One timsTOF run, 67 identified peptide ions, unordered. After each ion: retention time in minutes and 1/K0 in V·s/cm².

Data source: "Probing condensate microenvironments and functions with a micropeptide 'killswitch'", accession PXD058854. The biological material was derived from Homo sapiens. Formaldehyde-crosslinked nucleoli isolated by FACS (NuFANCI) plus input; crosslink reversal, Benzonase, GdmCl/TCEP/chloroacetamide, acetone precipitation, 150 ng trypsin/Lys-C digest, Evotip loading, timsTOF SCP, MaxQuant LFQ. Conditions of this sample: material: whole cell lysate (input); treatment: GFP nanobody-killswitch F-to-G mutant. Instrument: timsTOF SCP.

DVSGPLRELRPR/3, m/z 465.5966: 27.3 min, 1/K0 0.775
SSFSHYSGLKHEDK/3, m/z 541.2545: 12.9 min, 1/K0 0.816
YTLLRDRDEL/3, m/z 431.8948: 28.6 min, 1/K0 0.719
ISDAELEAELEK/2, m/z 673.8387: 34.6 min, 1/K0 0.963
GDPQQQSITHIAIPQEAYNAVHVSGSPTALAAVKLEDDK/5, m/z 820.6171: 45.5 min, 1/K0 1.096
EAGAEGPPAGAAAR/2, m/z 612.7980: 12.8 min, 1/K0 0.889
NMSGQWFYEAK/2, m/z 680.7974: 35.1 min, 1/K0 0.968
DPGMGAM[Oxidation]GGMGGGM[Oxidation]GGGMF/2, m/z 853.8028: 42.3 min, 1/K0 1.056
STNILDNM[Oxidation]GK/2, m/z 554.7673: 28.0 min, 1/K0 0.851
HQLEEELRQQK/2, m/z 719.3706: 14.4 min, 1/K0 1.002
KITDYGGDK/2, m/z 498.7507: 11.6 min, 1/K0 0.828
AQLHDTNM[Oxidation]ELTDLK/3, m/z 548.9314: 29.2 min, 1/K0 0.787
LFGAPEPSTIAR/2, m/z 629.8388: 34.2 min, 1/K0 0.921
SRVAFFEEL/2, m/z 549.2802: 45.0 min, 1/K0 0.852
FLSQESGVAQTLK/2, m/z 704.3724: 29.6 min, 1/K0 0.985
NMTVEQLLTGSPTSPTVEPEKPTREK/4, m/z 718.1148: 39.7 min, 1/K0 0.900
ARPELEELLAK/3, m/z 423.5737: 35.5 min, 1/K0 0.735
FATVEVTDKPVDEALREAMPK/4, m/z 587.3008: 42.1 min, 1/K0 0.884
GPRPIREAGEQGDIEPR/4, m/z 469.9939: 15.8 min, 1/K0 0.821
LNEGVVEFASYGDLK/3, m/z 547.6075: 42.1 min, 1/K0 0.842
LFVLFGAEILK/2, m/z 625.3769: 59.7 min, 1/K0 0.943
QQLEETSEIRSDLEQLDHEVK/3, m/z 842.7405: 41.3 min, 1/K0 1.063
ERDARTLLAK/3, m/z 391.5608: 15.5 min, 1/K0 0.749
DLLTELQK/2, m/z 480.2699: 37.7 min, 1/K0 0.821
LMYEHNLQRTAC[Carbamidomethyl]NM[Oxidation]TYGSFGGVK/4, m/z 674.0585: 38.1 min, 1/K0 0.941
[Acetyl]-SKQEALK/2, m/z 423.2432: 12.9 min, 1/K0 0.808
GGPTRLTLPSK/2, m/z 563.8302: 21.2 min, 1/K0 0.898
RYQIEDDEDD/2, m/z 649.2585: 16.2 min, 1/K0 0.918
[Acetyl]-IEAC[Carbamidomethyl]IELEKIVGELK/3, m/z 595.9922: 41.0 min, 1/K0 0.872
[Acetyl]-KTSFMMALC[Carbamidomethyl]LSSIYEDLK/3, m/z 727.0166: 39.1 min, 1/K0 0.921
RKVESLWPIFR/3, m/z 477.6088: 40.6 min, 1/K0 0.804
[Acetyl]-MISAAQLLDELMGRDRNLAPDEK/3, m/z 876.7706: 63.0 min, 1/K0 1.058
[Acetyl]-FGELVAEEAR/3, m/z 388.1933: 14.7 min, 1/K0 0.664
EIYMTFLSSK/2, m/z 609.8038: 42.6 min, 1/K0 0.916
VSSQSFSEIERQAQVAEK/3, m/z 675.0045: 31.2 min, 1/K0 0.869
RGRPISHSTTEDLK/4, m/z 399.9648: 11.2 min, 1/K0 0.793
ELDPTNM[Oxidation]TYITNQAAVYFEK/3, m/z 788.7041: 52.7 min, 1/K0 0.955
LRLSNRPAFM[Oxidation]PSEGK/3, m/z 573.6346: 26.9 min, 1/K0 0.850
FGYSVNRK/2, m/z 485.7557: 15.1 min, 1/K0 0.839
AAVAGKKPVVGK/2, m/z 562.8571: 11.1 min, 1/K0 0.925
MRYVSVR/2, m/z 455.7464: 15.8 min, 1/K0 0.829
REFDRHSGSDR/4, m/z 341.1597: 10.3 min, 1/K0 0.677
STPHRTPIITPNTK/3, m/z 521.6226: 15.7 min, 1/K0 0.859
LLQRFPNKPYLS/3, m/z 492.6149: 30.8 min, 1/K0 0.828
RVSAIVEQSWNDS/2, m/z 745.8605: 29.2 min, 1/K0 0.998
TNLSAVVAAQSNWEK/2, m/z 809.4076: 37.1 min, 1/K0 1.049
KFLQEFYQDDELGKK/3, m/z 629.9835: 32.5 min, 1/K0 0.870
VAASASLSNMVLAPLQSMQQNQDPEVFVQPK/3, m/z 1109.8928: 58.9 min, 1/K0 1.097
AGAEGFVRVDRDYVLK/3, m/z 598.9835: 31.8 min, 1/K0 0.882
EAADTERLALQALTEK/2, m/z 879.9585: 38.6 min, 1/K0 1.130
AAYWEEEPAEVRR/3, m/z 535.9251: 25.6 min, 1/K0 0.819
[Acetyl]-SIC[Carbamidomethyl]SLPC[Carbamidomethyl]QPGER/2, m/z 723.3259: 27.9 min, 1/K0 1.027
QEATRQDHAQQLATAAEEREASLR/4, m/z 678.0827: 25.0 min, 1/K0 0.932
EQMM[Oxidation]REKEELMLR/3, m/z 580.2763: 25.3 min, 1/K0 0.829
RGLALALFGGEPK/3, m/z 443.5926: 41.7 min, 1/K0 0.781
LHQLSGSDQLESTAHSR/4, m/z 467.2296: 17.3 min, 1/K0 0.770
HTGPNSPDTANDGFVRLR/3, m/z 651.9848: 24.2 min, 1/K0 0.900
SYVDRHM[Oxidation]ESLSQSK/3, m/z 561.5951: 17.5 min, 1/K0 0.794
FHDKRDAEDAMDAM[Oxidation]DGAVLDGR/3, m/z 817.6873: 33.2 min, 1/K0 0.931
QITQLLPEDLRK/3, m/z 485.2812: 35.6 min, 1/K0 0.788
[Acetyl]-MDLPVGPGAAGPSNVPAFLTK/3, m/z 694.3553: 57.7 min, 1/K0 0.919
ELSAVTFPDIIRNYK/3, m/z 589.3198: 46.2 min, 1/K0 0.897
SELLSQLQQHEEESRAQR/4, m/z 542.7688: 26.7 min, 1/K0 0.800
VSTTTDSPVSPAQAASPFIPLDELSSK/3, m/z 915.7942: 51.5 min, 1/K0 1.010
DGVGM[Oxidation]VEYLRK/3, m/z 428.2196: 31.1 min, 1/K0 0.701
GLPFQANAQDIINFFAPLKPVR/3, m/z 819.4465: 62.7 min, 1/K0 1.043
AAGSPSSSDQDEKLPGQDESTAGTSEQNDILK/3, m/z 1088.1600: 27.3 min, 1/K0 1.067